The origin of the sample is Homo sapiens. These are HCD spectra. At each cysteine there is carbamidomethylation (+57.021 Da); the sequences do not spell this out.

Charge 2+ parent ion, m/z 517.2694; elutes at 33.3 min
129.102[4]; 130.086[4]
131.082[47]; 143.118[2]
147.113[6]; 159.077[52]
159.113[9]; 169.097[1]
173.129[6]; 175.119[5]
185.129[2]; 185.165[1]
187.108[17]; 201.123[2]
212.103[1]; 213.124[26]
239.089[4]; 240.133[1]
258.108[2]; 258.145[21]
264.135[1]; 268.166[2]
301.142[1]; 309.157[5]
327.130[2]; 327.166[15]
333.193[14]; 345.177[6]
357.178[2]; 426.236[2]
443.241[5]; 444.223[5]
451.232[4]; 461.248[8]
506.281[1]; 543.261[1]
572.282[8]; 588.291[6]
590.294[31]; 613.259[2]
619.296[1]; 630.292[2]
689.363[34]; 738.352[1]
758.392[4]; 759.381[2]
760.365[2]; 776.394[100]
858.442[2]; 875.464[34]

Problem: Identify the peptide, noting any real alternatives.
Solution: SAVSVEQWK
Confidence: 99%

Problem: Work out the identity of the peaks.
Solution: 147.113 y1; 333.193 y2; 461.248 y3; 590.294 y4; 689.363 y5; 776.394 y6; 875.464 y7; 159.077 b2; 258.145 b3; 345.177 b4; 129.102 y1-H2O; 130.086 y1-NH3; 443.241 y3-H2O; 444.223 y3-NH3; 572.282 y4-H2O; 858.442 y7-NH3; 240.133 b3-H2O; 327.166 b4-H2O; 426.236 b5-H2O; 131.082 a2; 159.113 VS-CO internal; 169.097 VS-H2O internal; 187.108 VS internal; 258.108 EQ internal; 357.178 VEQ internal; 543.261 VEQW internal

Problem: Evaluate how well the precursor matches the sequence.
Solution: Theoretical m/z 517.2693; mass error +0.2 ppm.

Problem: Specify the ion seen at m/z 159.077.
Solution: That peak, m/z 159.077, is b2: the first 2 residues (SA), charge 1+.